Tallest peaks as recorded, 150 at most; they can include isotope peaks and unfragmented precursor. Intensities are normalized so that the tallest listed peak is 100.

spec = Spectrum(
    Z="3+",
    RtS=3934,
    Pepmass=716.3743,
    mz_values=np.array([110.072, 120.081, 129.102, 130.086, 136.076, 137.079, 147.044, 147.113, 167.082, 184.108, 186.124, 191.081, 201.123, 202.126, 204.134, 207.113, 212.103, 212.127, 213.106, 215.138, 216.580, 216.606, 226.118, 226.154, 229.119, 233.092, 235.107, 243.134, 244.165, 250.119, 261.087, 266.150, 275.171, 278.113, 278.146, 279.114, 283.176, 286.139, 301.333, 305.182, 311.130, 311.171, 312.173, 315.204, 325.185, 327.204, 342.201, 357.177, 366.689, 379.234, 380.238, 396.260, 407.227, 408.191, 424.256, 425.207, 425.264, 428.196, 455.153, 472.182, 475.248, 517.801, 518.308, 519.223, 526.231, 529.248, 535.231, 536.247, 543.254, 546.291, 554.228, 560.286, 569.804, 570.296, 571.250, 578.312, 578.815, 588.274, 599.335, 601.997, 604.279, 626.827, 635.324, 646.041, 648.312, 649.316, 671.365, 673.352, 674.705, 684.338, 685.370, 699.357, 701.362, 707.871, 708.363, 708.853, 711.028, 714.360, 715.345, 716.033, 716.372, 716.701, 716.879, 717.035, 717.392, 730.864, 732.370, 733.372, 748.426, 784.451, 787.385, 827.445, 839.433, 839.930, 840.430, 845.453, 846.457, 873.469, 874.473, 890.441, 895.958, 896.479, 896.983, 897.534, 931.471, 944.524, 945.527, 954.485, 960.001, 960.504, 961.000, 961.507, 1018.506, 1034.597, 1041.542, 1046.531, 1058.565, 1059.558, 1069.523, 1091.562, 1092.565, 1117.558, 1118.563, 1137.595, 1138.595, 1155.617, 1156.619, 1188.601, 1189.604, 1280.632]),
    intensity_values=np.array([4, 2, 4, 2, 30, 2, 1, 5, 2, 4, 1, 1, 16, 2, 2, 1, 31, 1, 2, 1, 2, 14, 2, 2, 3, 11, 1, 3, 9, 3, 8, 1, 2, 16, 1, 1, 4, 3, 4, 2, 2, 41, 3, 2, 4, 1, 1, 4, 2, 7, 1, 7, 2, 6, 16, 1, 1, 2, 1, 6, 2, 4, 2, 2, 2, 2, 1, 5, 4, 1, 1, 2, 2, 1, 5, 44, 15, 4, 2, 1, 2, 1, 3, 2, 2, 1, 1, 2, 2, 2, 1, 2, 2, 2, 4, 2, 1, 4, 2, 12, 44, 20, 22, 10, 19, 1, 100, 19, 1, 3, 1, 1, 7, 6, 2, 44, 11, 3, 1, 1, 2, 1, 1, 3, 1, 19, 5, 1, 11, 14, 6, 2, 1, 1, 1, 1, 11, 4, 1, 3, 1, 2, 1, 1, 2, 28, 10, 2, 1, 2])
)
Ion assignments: 147.11 -> y1+; 275.17 -> y3+; 475.25 -> y5+; 873.47 -> y9+; 839.43 -> y16++; 960.00 -> y19++; 229.12 -> b2+; 286.14 -> b3+; 357.18 -> b4+; 730.86 -> b14++; 129.10 -> y1-H2O+; 130.09 -> y1-NH3+; 201.12 -> a2+; 716.37 -> precursor+++; 110.07 -> immonium H; 202.13 -> a2+ M+1; 716.70 -> precursor+++ M+1; 717.04 -> precursor+++ M+2; 839.93 -> y16++ M+1; 840.43 -> y16++ M+2; 874.47 -> y9+ M+1; 960.50 -> y19++ M+1; 961.00 -> y19++ M+2; 961.51 -> y19++ M+3
First choice: DIGAIPRVHAEN[Deamidated]GELVAEGAK, more likely than not, 80%
Precursor neutral mass: 2146.101 Da

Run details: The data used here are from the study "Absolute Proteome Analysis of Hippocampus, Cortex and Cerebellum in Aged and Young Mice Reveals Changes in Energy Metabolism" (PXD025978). Species of origin: Mus musculus. Sample conditions: strain: C57BL/10J; extract: SDS lysate, MED FASP LysC and trypsin digest. Proteolysis: trypsin. The mass spectrometer used was Q Exactive HF, with HCD as the fragmentation method.